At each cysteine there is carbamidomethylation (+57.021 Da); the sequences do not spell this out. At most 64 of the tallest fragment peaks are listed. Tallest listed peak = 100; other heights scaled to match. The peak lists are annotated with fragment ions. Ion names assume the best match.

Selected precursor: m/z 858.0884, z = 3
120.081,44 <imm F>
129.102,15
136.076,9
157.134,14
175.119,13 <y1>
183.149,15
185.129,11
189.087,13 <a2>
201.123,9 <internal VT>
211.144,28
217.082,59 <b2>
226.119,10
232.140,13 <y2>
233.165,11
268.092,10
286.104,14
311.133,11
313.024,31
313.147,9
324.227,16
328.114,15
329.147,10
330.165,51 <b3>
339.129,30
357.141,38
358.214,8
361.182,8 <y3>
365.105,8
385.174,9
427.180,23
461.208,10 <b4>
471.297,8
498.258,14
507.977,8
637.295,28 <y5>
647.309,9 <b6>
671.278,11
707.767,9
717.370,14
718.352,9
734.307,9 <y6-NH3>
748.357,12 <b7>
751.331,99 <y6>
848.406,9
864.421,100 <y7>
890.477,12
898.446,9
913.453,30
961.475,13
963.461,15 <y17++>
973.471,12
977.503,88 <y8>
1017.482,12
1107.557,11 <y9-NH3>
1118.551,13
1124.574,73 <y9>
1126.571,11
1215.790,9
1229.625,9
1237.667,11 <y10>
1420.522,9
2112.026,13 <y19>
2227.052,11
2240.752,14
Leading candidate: SELMSVTPNTGMSLFIINFEEGR
ID confidence: secure
Could also be: nothing close
Calculated monoisotopic mass: 2571.2349 Da
Matched intensity: 54%
Bonds covered: 14 of 22
Source protein: Fructose-2,6-bisphosphatase TIGAR (TIGAR, Q9NQ88)
Species: Homo sapiens
Precursor neutral mass: 2571.243 Da
Residues the ladder does not order: S1-E2, S5-V6, P8-S13, F19-E20

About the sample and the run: Species of origin: Homo sapiens. Proteolytic enzyme: trypsin. The technique used to fragment the peptides was HCD.